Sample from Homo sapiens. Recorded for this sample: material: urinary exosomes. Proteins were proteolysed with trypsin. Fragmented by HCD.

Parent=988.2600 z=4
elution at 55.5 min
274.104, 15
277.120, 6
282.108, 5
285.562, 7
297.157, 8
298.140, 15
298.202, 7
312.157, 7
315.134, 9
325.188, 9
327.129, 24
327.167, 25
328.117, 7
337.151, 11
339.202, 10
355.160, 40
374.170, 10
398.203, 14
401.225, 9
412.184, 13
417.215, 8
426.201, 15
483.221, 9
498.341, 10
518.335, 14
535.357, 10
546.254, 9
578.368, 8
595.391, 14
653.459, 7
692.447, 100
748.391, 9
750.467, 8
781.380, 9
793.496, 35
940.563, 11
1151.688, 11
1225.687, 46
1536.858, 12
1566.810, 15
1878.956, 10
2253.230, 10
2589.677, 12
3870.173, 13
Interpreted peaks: 498.341 y4, 595.391 y5 +P, 298.202 y5^2+, 692.447 y6 +P, 793.496 y7 +T, 940.563 y8 +F, 1225.687 y11 +PST, 274.104 b3 +GDT, 578.368 y5-NH3, 355.160 b4-H2O, 426.201 b5-H2O, 1878.956 b36-H2O^2+, 297.157 int. APGA, 325.188 int. VAPG, 328.117 int. PDD, 412.184 int. PGAEG, 518.335 int. PPPLL
Peptide: GDTVAPGAEGLLNLRPDDFVFYVGGYPSTFTPPPLLR as its M+1 isotope
Posterior probability: 0.40
Other candidates: GDTVAPGAEGLLN[Deamidated]LRPDDFVFYVGGYPSTFTPPPLLR - 0.15
A deamidated peptide is hard to tell from a heavier isotope of the unmodified one.
Observed mass: 3949.011 Da (M+1 peak)